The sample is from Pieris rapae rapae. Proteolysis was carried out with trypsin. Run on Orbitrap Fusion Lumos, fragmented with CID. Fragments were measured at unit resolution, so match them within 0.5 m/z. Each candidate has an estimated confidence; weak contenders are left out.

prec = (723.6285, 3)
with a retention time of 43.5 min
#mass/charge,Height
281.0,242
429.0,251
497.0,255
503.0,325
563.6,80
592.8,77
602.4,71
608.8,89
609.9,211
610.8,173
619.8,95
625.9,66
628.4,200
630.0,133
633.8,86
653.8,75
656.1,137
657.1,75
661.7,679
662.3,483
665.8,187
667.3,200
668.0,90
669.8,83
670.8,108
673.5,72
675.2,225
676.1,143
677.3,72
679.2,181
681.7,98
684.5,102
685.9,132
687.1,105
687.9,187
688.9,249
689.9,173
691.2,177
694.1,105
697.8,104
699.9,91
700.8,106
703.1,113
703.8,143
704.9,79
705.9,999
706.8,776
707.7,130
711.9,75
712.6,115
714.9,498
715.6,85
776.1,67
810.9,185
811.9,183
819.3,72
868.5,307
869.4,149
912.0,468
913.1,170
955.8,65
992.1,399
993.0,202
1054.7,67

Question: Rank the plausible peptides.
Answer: {"ADC[Carbamidomethyl]SDYSDEKYC[Carbamidomethyl]SEQAIK": "very strong, 99%"}

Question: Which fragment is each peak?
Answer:
  661.7 y16+++
  912.0 y15++
  992.1 y16++
  868.5 y14++
  675.2 y6
  628.4 y10++
  810.9 y13++
  685.9 y11++
  668.0 b11++
  563.6 y9++
  955.8 b16++

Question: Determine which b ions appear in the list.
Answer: b11 and b16.